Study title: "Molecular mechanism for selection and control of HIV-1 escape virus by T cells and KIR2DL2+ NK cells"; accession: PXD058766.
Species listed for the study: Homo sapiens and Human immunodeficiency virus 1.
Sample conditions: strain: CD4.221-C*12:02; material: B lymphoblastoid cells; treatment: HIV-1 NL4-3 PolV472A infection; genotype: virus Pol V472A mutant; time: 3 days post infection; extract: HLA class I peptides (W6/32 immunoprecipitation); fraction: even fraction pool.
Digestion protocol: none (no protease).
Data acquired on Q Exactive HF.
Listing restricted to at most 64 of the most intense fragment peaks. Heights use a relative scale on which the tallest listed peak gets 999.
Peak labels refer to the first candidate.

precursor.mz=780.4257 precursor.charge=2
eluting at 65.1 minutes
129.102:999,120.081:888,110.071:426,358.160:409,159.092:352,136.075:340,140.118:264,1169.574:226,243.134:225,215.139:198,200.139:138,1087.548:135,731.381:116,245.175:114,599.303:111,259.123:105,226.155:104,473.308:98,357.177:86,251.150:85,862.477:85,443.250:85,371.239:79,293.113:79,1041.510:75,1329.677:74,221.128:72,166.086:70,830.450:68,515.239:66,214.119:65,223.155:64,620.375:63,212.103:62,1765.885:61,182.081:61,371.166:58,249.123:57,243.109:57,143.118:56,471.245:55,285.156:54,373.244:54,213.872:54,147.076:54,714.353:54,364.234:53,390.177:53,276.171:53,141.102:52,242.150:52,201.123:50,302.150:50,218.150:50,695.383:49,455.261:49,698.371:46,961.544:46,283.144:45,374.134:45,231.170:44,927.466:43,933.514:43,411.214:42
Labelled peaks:
- 231.170: y2 +VI
- 473.308: y4 +KN
- 620.375: y5 +F
- 862.477: y7 +NQ
- 961.544: y8 +V
- 243.134: b2 +IE
- 358.160: b3 +D
- 471.245: b4 +L
- 599.303: b5 +Q
- 698.371: b6 +V
- 1087.548: b9 +NQF
- 1329.677: b11 +KN
- 215.139: a2
- 443.250: a4
- 357.177: int(DLQ)
- 390.177: int(NQF)
- 455.261: int(LQVN)
- 120.081: imm(F)
Proposed peptide: IEDLQVNQFKNVI, 99%
Chemical formula: C70H114N18O22; Calculated monoisotopic mass: 1558.8355 Da; Error: +0.9 ppm; Explained intensity: 35%; Bond coverage: 8 of 12; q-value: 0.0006; Taxon: Homo sapiens; Observed mass: 1558.837 Da; Stretches of unproven order: I1-E2, N7-Q8, K10-N11, V12-I13